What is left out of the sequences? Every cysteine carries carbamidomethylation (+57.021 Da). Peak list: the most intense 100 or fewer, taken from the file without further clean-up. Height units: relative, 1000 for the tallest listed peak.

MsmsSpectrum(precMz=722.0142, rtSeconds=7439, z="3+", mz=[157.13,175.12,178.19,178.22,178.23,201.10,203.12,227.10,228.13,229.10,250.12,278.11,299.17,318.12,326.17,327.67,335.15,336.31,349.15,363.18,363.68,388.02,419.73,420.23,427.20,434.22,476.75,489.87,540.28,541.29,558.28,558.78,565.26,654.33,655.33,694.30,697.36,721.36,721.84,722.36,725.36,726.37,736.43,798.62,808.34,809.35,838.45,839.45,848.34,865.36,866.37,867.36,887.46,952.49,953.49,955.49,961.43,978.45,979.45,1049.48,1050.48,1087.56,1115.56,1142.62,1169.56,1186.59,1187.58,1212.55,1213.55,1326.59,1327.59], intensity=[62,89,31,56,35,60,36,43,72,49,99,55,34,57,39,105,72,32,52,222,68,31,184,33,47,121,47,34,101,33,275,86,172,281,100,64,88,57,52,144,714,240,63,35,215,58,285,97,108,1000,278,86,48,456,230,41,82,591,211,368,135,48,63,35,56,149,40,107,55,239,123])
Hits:
1. M(ox)VPT(-h2o)INAINYALGNEMVCR | 75%
2. anything else | 25%
Identified fragments:
* 175.12 = y(1)
* 228.13 = internal IN
* 229.10 = b(2)-H2O
* 250.12 = internal NY-CO
* 278.11 = internal NY
* 299.17 = internal INA
* 318.12 = y(2)-NH3
* 335.15 = y(2)
* 349.15 = internal NYA
* 427.20 = b(4)
* 434.22 = y(3)
* 540.28 = b(5)
* 541.29 = b(5) iso1
* 565.26 = y(4)
* 654.33 = b(6)
* 655.33 = b(6) iso1
* 694.30 = y(5)
* 725.36 = b(7)
* 726.37 = b(7) iso1
* 808.34 = y(6)
* 809.35 = y(6) iso1
* 838.45 = b(8)
* 839.45 = b(8) iso1
* 848.34 = y(7)-NH3
* 865.36 = y(7)
* 866.37 = y(7) iso1
* 952.49 = b(9)
* 953.49 = b(9) iso1
* 961.43 = y(8)-NH3
* 978.45 = y(8)
* 979.45 = y(8) iso1
* 1049.48 = y(9)
* 1050.48 = y(9) iso1
* 1087.56 = a(10)
* 1115.56 = b(10)
* 1169.56 = b(11)-NH3
* 1186.59 = b(11)
* 1212.55 = y(10)
* 1213.55 = y(10) iso1
* 1326.59 = y(11)
* 1327.59 = y(11) iso1

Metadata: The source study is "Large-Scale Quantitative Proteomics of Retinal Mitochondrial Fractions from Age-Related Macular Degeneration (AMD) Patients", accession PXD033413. Biological source: Homo sapiens. The sample: material: retinal pigment epithelium, organelle-enriched fraction; clinical group: no AMD (Minnesota Grading System stage 1). Enzymatic digestion was performed using trypsin. MS used: Orbitrap Fusion Lumos.